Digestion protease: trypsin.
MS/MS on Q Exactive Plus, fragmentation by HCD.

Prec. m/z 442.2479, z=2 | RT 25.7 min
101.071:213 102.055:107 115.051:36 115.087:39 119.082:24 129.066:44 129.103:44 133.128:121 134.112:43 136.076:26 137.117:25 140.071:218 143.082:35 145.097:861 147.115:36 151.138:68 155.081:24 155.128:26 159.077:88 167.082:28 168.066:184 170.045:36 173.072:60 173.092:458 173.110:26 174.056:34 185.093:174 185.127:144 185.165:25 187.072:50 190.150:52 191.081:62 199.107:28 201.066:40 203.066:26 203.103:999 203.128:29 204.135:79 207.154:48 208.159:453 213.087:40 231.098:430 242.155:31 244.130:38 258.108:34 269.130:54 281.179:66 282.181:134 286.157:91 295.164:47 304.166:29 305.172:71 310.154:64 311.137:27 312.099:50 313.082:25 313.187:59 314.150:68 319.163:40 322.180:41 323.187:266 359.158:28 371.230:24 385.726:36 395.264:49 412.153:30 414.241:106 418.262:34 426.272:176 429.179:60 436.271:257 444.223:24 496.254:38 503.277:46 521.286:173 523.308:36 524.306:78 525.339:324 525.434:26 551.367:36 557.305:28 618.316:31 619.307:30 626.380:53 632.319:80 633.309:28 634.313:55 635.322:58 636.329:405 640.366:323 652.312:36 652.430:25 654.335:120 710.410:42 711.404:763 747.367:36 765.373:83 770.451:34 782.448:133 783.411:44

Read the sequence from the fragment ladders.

From precursor m/z 442.2479 and charge 2+, the neutral mass comes to 882.481 Da.

Start at 19.018 (water plus a proton) and follow the y series from the C-terminus:
y1 185.127: +166.109 = R(+10.01)
y2 313.187: +128.060 = Q
y3 426.272: +113.085 = L/I
y4 525.339: +99.067 = V
y5 640.366: +115.027 = D
y6 711.404: +71.038 = A
y7 782.448: +71.044 = A
Gap between the last y ion and the whole peptide (MH+): 101.04 = T

b series, N-terminal residue first, counted from a proton (1.007):
b2 173.092: +172.085 = a gap that may be A + T (this step gives no order)
b3 244.130: +71.038 = A
b4 359.158: +115.028 = D

The matching peptide is TAADVIQR[Label:13C(6)15N(4)]; 882.480 Da is its calculated mass. The masses do not tell L from I, so that choice is not read from the ladders.

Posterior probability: 0.99
Explained peaks: 185.127 = y1+; 313.187 = y2+; 426.272 = y3+; 525.339 = y4+; 640.366 = y5+; 711.404 = y6+; 782.448 = y7+; 173.092 = b2+; 244.130 = b3+; 359.158 = b4+; 155.081 = b2-H2O+; 145.097 = a2+; 258.108 = int(AAD); 101.071 = Imm-Q